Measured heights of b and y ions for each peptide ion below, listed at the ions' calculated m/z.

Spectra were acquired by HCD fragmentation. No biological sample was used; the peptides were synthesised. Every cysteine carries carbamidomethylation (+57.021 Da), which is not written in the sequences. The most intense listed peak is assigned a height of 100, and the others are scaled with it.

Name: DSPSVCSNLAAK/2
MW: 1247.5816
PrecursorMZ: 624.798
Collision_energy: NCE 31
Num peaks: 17
147.113 95 y1
203.066 16 b2
218.150 19 y2
289.187 9 y3
300.119 5 b3
382.192 1 y7++
387.151 6 b4
402.271 5 y4
431.726 6 y8++
475.242 4 y9++
486.219 2 b5
523.769 100 y10++
603.346 19 y6
763.377 36 y7
862.445 28 y8
949.477 34 y9
1046.530 8 y10

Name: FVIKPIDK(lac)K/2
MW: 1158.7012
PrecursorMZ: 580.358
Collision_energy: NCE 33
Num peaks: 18
147.113 22 y1
247.144 54 b2
336.700 3 y5++
347.229 44 y2
360.228 6 b3
400.747 9 y6++
457.289 4 y7++
462.256 12 y3
488.323 1 b4
506.824 3 y8++
575.340 9 y4
585.376 1 b5
672.393 100 y5
698.460 1 b6
800.488 30 y6
813.487 9 b7
913.572 35 y7
1012.640 2 y8

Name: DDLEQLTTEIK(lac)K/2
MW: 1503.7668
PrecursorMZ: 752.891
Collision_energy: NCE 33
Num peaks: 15
147.113 29 y1
231.061 48 b2
344.145 59 b3
347.229 93 y2
396.229 6 y6++
460.313 31 y3
473.188 26 b4
589.356 33 y4
601.246 15 b5
690.403 40 y5
714.330 8 b6
791.451 100 y6
904.535 72 y7
1032.594 50 y8
1161.636 33 y9

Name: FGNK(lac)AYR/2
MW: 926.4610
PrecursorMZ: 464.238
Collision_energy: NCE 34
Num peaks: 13
175.119 26 y1
205.097 14 b2
305.171 3 y4++
319.140 3 b3
338.182 21 y2
362.193 2 y5++
390.704 1 y6++
409.219 35 y3
519.256 3 b4
590.293 1 b5
609.336 27 y4
723.378 36 y5
780.400 100 y6

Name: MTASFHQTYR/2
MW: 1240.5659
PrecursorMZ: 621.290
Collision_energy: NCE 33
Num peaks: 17
175.119 58 y1
233.095 29 b2
304.133 6 b3
338.182 13 y2
352.677 41 y5++
391.165 7 b4
426.212 18 y6++
439.230 16 y3
469.728 24 y7++
505.246 35 y8++
555.770 47 y9++
567.289 53 y4
704.347 96 y5
851.416 38 y6
938.448 72 y7
1009.485 100 y8
1110.533 48 y9

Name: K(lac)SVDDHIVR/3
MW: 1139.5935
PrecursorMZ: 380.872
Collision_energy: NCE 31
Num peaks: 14
175.119 100 y1
262.669 12 y4++
274.187 27 y2
320.182 83 y5++
377.696 36 y6++
387.271 61 y3
427.230 42 y7++
470.746 43 y8++
502.251 20 b4
524.330 16 y4
617.278 5 b5
639.357 6 y5
754.384 30 y6
853.453 1 y7

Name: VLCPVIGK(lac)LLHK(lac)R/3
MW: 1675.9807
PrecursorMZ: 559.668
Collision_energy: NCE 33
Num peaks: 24
175.119 29 y1
213.160 33 b2
256.651 3 y3++
369.735 3 y5++
375.235 21 y2
469.793 5 y6++
498.303 31 y7++
512.294 41 y3
526.812 31 b9++
554.846 55 y8++
569.312 41 b5
583.354 55 b10++
604.380 18 y9++
625.378 32 y4
652.906 98 y10++
682.396 32 b6
738.462 34 y5
938.578 13 y6
995.600 100 y7
1052.617 100 b9
1108.684 65 y8
1165.701 65 b10
1207.752 16 y9
1304.805 8 y10

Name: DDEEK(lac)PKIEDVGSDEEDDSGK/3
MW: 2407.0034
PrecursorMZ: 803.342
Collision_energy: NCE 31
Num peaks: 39
147.113 36 y1
204.134 8 y2
231.061 59 b2
291.166 38 y3
345.135 2 b5++
360.104 25 b3
406.193 47 y4
489.146 12 b4
491.186 2 y9++
514.251 1 b8++
521.220 22 y5
569.231 2 y11++
578.772 3 b9++
626.744 1 y12++
636.286 8 b10++
650.263 25 y6
685.820 1 b11++
689.262 16 b5
691.266 2 y13++
779.305 45 y7
811.855 1 y15++
815.360 1 b14++
860.381 30 y16++
894.332 54 y8
960.439 11 y17++
981.364 26 y9
1024.961 6 y18++
1027.494 9 b8
1038.386 100 y10
1137.454 6 y11
1156.537 11 b9
1252.481 3 y12
1271.564 31 b10
1370.632 2 b11
1381.524 7 y13
1427.654 2 b12
1514.686 5 b13
1629.713 1 b14
1719.755 1 y16

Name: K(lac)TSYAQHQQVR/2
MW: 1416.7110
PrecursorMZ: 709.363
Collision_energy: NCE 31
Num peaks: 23
175.119 100 y1
302.171 28 b2
376.185 3 b6++
389.203 33 b3
398.215 6 y6++
402.246 12 y3
515.265 8 y8++
530.305 33 y4
552.266 13 b4
558.781 19 y9++
572.773 6 b9++
609.305 46 y10++
623.304 4 b5
667.363 53 y5
751.362 2 b6
795.422 27 y6
866.459 33 y7
888.421 5 b7
1016.480 2 b8
1029.522 31 y8
1116.554 70 y9
1217.602 33 y10
1243.607 3 b10

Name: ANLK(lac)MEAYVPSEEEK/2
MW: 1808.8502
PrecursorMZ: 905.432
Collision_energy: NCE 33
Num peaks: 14
147.113 7 y1
186.087 28 b2
276.155 4 y2
299.171 14 b3
405.198 4 y3
499.287 8 b4
534.241 4 y4
621.273 5 y5
718.325 100 y6
817.394 14 y7
980.457 9 y8
1051.494 11 y9
1180.537 9 y10
1311.577 15 y11